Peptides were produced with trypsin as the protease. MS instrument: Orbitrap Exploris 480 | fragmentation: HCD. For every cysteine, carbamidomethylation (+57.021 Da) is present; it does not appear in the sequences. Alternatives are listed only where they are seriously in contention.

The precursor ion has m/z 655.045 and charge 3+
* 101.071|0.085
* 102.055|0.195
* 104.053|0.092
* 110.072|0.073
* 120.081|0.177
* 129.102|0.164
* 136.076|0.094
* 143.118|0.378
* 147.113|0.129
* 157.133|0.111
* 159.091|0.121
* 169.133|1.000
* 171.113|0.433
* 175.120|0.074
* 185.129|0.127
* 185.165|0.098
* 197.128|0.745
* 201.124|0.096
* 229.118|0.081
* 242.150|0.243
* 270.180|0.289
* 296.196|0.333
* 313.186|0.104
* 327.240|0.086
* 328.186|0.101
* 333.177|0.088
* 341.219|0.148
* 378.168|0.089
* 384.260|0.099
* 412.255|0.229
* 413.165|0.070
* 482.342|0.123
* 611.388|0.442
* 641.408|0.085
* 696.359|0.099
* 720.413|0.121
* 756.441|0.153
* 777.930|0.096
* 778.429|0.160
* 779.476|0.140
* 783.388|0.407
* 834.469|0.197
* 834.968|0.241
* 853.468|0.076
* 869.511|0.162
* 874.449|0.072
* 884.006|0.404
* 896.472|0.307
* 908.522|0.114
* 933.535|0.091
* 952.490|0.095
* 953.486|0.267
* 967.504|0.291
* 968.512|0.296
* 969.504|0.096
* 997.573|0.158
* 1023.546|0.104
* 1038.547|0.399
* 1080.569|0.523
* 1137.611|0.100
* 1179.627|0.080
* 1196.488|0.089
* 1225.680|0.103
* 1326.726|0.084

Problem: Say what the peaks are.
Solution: 101.07: Imm-Q | 129.10: y1-18 | 147.11: y1 | 169.13: a2 | 197.13: b2 | 296.20: b3 | 328.19: int. VLD | 641.41: y5 | 720.41: y12(2+) | 756.44: y6 | 777.93: y13(2+) | 778.43: y13(2+) 13C | 834.47: y14(2+) | 834.97: y14(2+) 13C | 853.47: b8 | 869.51: y7 | 884.01: y15(2+) | 933.54: y16(2+) | 997.57: y8 | 1225.68: y10 | 1326.73: y11

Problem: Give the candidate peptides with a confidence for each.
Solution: PVVLDLTDLQIDRPQLK
Estimated confidence: 0.99

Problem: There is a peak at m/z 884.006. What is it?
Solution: m/z: 884.006 | Ion: y15(2+) | Description: the last 15 residues (VLDLTDLQIDRPQLK), charge 2+